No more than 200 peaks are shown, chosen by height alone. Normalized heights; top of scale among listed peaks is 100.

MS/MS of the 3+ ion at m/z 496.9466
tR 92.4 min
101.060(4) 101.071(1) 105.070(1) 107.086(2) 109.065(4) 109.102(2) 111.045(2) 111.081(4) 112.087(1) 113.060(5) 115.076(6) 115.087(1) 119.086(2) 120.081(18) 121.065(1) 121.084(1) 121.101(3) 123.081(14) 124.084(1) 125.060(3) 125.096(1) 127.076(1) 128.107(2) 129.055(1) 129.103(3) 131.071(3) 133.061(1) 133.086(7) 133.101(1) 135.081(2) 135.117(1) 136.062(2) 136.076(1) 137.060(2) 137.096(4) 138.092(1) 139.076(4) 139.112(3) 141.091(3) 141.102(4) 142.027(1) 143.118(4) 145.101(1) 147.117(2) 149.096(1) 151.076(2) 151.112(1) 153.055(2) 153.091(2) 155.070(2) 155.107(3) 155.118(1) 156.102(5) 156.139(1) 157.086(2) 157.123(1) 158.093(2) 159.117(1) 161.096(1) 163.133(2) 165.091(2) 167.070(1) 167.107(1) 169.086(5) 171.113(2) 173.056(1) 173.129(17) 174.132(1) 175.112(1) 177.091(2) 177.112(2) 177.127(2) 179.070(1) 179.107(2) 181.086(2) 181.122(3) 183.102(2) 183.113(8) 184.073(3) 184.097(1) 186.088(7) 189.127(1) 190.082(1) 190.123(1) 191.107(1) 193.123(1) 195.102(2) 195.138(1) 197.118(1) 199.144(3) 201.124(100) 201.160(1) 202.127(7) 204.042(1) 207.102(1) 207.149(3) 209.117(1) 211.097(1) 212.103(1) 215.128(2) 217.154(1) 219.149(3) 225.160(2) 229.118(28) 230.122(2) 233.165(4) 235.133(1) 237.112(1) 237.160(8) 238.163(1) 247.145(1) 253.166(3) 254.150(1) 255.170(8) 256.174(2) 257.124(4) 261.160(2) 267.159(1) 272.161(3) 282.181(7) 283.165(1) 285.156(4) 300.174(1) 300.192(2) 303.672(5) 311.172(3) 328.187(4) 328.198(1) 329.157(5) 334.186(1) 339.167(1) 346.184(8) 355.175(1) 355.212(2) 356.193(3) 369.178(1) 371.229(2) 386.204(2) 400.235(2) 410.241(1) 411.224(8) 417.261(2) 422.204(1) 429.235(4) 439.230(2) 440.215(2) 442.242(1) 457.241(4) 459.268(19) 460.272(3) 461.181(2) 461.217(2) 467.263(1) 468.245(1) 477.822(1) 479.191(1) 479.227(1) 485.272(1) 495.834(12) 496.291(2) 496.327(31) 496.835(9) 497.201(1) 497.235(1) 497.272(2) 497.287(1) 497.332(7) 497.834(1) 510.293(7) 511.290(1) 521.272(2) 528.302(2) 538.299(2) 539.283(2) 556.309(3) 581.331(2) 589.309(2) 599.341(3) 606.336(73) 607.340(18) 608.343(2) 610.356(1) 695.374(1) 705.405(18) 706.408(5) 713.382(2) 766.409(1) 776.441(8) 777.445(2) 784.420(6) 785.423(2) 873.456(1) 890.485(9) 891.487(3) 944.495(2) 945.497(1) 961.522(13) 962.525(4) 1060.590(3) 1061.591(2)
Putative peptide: DIVTVANAVFLRNG
Confidence: secure, 99%
Chemical formula: C66H109N19O20 | Calculated mass: 1487.8096 Da | Precursor error: +5.6 ppm | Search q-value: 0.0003 | Protein: Glia-derived nexin (Serpine2, Q07235) | Organism: Mus musculus | Residues whose order the peaks leave open: D1-I2, N13-G14
Peak assignments:
Imm-R-NH3 112.087
Imm-F 120.081
Imm-F isotope 121.084
internal VA-CO 143.118
internal AN-CO 158.093
internal VA 171.113
y2-NH3 173.056
internal AN 186.088
y2 190.082
a2 201.124
a2 isotope 202.127
internal VF-CO 219.149
b2 229.118
b2 isotope 230.122
internal FL-CO 233.165
internal VF 247.145
internal TVA-H2O 254.150
internal ANA 257.124
internal FL 261.160
internal TVA 272.161
internal VAN 285.156
a3 300.192
y5^2+ 303.672
b3 328.187
y3-NH3 329.157
y3 346.184
internal VANA 356.193
internal VTVA 371.229
internal TVAN 386.204
b4-H2O 411.224
internal FLR 417.261
b4 429.235
y4-NH3 442.242
y4 459.268
y4 isotope 460.272
b5-H2O 510.293
b5 528.302
y5-NH3 589.309
b6 599.341
y5 606.336
y5 isotope 607.340
y5 2nd isotope 608.343
b7-H2O 695.374
y6 705.405
y6 isotope 706.408
b7 713.382
b8-H2O 766.409
y7 776.441
y7 isotope 777.445
b8 784.420
b8 isotope 785.423
y8-NH3 873.456
y8 890.485
y8 isotope 891.487
y9-NH3 944.495
y9-NH3 isotope 945.497
y9 961.522
y9 isotope 962.525
y10 1060.590
y10 isotope 1061.591

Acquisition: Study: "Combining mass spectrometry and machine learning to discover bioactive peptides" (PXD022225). The analysed material came from Mus musculus. Heat-stabilized tissue extracted with 0.5% acetic acid or 6 M urea, 10 kDa MWCO filtration, C8 StageTips, no reduction/alkylation; nano-LC C18 160 min gradient on Q Exactive/QE HF, top6 HCD DDA. Sample conditions: material: brain; strain: C57BL/KS; genotype: Lepr db/+; health: lean control; time: age 15 weeks. Protease digestion: not performed. Which fragmentation method? HCD.